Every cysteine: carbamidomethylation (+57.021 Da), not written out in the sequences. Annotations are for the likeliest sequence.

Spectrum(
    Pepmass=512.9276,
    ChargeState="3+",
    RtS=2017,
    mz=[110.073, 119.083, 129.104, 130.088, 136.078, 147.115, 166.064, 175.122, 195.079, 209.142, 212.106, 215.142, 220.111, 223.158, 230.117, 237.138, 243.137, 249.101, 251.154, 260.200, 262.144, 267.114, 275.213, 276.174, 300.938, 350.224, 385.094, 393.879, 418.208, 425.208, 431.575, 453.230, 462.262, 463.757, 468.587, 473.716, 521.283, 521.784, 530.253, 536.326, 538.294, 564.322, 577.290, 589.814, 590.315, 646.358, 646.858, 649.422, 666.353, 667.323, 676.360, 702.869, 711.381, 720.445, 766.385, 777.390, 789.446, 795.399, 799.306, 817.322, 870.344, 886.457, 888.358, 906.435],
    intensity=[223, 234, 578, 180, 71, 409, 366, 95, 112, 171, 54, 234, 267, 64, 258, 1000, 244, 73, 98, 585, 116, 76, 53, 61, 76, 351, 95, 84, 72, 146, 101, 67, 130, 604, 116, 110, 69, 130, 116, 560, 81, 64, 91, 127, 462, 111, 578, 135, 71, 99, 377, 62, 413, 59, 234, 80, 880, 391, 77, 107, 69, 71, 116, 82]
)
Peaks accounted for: y1-H2O 129.104; y5 536.326; y1 147.115; imm H 110.073; y1-NH3 130.088; y6 649.422; b8 888.358; b7 817.322; b7-H2O 799.306; b2 267.114; b2-H2O 249.101; imm Y 136.078; b8-H2O 870.344; y7 720.445; y2 275.213
What it could be:
1. EHGYDTNAIGGFKK, highly likely
Neutral mass: 1535.761 Da
Order not shown by the fragments: E1-H2, G3-N7, G10-F12
Probable second peptide in the scan: VHIVDSDIK, 2+, precursor 513.29. Ions: b2 237.138; y2 260.200; b3 350.224; y4 462.262; b5 564.322; y5 577.290; y6 676.360; b7 766.385; y7 789.446

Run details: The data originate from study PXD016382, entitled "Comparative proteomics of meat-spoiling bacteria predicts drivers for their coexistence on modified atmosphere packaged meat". Experimental condition: material: bacterial cells; medium: meat simulation medium; time: exponential growth phase. enzyme=trypsin. Spectra were recorded on Q Exactive HF-X using HCD fragmentation.